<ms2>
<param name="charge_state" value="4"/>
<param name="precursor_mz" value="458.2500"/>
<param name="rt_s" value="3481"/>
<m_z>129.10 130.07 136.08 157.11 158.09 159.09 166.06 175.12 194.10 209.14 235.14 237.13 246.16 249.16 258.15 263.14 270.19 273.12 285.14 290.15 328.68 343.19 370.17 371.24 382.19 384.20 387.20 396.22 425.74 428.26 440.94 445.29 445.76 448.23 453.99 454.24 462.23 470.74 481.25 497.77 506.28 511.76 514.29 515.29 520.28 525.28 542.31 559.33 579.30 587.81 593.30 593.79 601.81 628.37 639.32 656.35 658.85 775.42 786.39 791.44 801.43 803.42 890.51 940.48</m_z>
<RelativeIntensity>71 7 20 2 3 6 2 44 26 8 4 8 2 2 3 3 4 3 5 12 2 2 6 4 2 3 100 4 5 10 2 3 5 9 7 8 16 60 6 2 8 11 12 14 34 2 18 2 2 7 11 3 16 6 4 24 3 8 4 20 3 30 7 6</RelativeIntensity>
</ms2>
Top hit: RLTGNNFHVYLKPDR
Estimated probability: 99%
PTMs: none; Molecular formula: C82H128N26O22; Precursor mass error: +0.7 ppm; Bonds covered: 13 of 14; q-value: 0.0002; Residues the ladder does not order: R1-L2
Identified fragments: 175.12 -> y1+, 290.15 -> y2+, 387.20 -> y3+, 194.10 -> y3++, 515.29 -> y4+, 258.15 -> y4++, 628.37 -> y5+, 791.44 -> y6+, 396.22 -> y6++, 890.51 -> y7+, 445.76 -> y7++, 514.29 -> y8++, 343.19 -> y8+++, 270.19 -> b2+, 371.24 -> b3+, 428.26 -> b4+, 542.31 -> b5+, 656.35 -> b6+, 328.68 -> b6++, 803.42 -> b7+, 940.48 -> b8+, 470.74 -> b8++, 520.28 -> b9++, 601.81 -> b10++, 157.11 -> y1-H2O+, 158.09 -> y1-NH3+, 273.12 -> y2-NH3+, 370.17 -> y3-NH3+, 525.28 -> b5-NH3+, 263.14 -> b5-NH3++, 639.32 -> b6-NH3+, 786.39 -> b7-NH3+, 462.23 -> b8-NH3++, 511.76 -> b9-NH3++, 775.42 -> a7+, 453.99 -> prec-NH3++++, 209.14 -> int. HV-CO, 237.13 -> int. HV, 285.14 -> int. FH, 384.20 -> int. FHV, 136.08 -> Imm-Y, 454.24 -> prec-NH3++++ isotope

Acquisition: The protein sample was treated with trypsin for digestion. MS instrument: Q Exactive HF | fragmentation: HCD.